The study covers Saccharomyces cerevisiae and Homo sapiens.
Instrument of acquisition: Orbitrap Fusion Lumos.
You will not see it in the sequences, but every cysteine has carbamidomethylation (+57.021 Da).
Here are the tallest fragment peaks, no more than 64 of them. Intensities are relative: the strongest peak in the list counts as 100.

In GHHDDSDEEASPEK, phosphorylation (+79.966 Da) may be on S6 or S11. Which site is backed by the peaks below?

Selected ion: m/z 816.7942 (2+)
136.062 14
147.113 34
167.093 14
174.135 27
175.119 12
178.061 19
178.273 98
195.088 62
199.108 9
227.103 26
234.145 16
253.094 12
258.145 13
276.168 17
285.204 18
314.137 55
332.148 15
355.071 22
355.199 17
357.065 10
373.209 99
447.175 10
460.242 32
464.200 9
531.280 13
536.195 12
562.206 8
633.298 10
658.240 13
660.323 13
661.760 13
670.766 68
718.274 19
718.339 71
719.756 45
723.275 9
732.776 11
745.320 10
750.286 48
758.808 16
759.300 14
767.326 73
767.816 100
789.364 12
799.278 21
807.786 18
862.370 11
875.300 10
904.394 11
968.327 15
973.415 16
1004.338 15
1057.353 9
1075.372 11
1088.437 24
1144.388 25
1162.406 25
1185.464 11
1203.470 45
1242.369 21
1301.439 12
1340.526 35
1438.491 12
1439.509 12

The site of modification is S6; the peptide is GHHDDS[Phospho]DEEASPEK. Supporting ion data: y4 at 460.242, y5 at 531.280 and y6 at 660.323. Fit: S6, not S11.

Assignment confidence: very strong, 99%
Ions assigned:
147.113 → y1 +K
373.209 → y3 +PE
460.242 → y4 +S
531.280 → y5 +A
660.323 → y6 +E
789.364 → y7 +E
904.394 → y8 +D
536.195 → y9 2+ +S[Phospho]
1301.439 → y11 +DD
1438.491 → y12 +H
719.756 → y12 2+
195.088 → b2 +GH
332.148 → b3 +H
447.175 → b4 +D
562.206 → b5 +D
258.145 → y2-H2O
355.199 → y3-H2O
973.415 → y9-H3PO4
1088.437 → y10-H3PO4
1203.470 → y11-H3PO4
1340.526 → y12-H3PO4
670.766 → y12-H3PO4 2+
314.137 → b3-H2O
875.300 → b8-H3PO4
1004.338 → b9-H3PO4
1075.372 → b10-H3PO4
1162.406 → b11-H3PO4
1242.369 → b11-H2O
167.093 → a2
767.816 → precursor-H3PO4 2+
807.786 → precursor-H2O 2+
199.108 → int. PE-CO
227.103 → int. PE
253.094 → int. HD
1439.509 → y12 13C